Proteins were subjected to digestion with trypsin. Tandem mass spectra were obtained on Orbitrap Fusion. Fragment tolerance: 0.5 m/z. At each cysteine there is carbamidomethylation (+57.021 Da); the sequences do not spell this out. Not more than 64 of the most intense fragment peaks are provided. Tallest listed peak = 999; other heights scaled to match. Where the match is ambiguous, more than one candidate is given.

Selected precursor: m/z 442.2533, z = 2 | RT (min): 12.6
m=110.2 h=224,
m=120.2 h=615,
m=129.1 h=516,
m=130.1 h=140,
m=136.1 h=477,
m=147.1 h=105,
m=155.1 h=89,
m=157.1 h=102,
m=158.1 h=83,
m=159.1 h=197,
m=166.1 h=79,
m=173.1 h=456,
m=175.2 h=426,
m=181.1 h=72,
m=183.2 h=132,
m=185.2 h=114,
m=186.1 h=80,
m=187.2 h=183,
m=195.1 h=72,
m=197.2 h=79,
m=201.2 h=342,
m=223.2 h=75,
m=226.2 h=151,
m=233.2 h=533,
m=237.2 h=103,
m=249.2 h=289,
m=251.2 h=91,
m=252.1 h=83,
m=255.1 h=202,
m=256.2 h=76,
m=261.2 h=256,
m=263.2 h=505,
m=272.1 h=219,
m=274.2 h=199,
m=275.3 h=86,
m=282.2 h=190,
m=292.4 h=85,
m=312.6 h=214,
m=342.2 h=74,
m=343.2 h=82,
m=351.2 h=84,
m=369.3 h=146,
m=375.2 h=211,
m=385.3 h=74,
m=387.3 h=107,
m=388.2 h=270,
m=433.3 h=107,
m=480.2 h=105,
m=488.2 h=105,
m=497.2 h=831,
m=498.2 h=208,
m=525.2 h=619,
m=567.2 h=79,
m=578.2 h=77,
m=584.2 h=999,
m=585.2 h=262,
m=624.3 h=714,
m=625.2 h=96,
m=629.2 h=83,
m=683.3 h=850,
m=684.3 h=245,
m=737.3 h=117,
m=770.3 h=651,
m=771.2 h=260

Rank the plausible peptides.
LSVSPQPR
Conf.: 99%
Lower-ranked matches: nothing close

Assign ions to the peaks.
175.2 -> y1; 497.2 -> y4; 249.2 -> y4^2; 584.2 -> y5; 683.3 -> y6; 342.2 -> y6^2; 770.3 -> y7; 201.2 -> b2; 387.3 -> b4; 157.1 -> y1-H2O; 255.1 -> y2-NH3; 480.2 -> y4-NH3; 567.2 -> y5-NH3; 183.2 -> b2-H2O; 282.2 -> b3-H2O; 173.1 -> a2; 272.1 -> y2 or a3; 433.3 -> prec-H2O^2; 498.2 -> y4 M+1; 585.2 -> y5 M+1; 684.3 -> y6 M+1; 771.2 -> y7 M+1

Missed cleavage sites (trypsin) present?
None were missed.